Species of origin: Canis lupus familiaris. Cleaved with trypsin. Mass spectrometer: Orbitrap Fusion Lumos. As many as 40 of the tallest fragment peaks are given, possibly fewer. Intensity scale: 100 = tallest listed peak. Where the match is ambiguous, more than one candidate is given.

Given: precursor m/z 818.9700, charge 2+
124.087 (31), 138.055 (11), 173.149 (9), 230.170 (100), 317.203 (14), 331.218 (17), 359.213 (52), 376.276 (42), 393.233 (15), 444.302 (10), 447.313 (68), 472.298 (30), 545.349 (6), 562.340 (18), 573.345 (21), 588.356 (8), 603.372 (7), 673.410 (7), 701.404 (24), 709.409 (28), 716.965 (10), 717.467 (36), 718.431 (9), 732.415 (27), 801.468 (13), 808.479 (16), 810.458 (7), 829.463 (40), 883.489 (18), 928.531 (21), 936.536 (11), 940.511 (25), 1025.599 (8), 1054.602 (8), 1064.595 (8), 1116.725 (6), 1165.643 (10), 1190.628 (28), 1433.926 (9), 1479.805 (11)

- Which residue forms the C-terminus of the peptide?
  K = lysine.

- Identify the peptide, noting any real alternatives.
  [TMT6plex]-ELTQQVFDAK[TMT6plex] 99%

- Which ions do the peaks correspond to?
  376.276: y1
447.313: y2
562.340: y3
709.409: y4
808.479: y5
936.536: y6
1064.595: y7
1165.643: y8
359.213: b1
472.298: b2
573.345: b3
701.404: b4
829.463: b5
928.531: b6
1190.628: b8
331.218: a1
444.302: a2
545.349: a3
673.410: a4
801.468: a5
810.458: precursor-NH3^2+
230.170: whole tag

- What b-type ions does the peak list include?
  b1, b2, b3, b4, b5, b6 and b8.

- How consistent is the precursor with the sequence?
  Computed m/z 818.9692, giving +1.0 ppm error.